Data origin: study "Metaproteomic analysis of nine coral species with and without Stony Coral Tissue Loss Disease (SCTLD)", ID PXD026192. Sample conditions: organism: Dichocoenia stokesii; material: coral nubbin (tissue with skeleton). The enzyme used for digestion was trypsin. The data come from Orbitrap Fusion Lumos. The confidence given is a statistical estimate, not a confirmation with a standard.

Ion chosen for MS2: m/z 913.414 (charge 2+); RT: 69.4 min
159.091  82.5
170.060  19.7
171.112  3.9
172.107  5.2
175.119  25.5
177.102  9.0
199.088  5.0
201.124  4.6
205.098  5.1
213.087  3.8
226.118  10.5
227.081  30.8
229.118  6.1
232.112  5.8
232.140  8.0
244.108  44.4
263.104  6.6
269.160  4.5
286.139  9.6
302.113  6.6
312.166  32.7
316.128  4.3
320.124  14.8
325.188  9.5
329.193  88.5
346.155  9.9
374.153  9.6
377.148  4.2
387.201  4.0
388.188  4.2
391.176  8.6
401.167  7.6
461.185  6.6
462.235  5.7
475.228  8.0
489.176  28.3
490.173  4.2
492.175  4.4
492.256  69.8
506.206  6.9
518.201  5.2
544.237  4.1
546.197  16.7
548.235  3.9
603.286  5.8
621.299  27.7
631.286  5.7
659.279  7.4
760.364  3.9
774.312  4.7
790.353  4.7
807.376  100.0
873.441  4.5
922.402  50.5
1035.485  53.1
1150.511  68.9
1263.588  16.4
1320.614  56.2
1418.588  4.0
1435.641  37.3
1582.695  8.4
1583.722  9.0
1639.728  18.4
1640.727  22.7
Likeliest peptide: WGFDGLDLDWEYPGR, 99%
Calculated mass: 1824.8107 Da
Matched intensity: 80%
Cleavages seen: 14 of 14
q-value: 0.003
Cleavage: one end was not made by the enzyme
Residues whose order the peaks leave open: none
Fragment assignments: 175.119 [y1], 232.140 [y2], 329.193 [y3], 492.256 [y4], 621.299 [y5], 807.376 [y6], 922.402 [y7], 1035.485 [y8], 1150.511 [y9], 1263.588 [y10], 1320.614 [y11], 1435.641 [y12], 1582.695 [y13], 1639.728 [y14], 244.108 [b2], 391.176 [b3], 506.206 [b4], 312.166 [y3-NH3], 475.228 [y4-NH3], 603.286 [y5-H2O], 790.353 [y6-NH3], 171.112 [int GL], 177.102 [int GF-CO], 201.124 [int LD-CO], 205.098 [int GF], 229.118 [int LD], 263.104 [int FD], 286.139 [int DGL], 302.113 [int DW], 316.128 [int WE], 320.124 [int GFD], 377.148 [int GFDG], 401.167 [int DGLD], 544.237 [int LDWE], 159.091 [immonium W], 1640.727 [y14+i]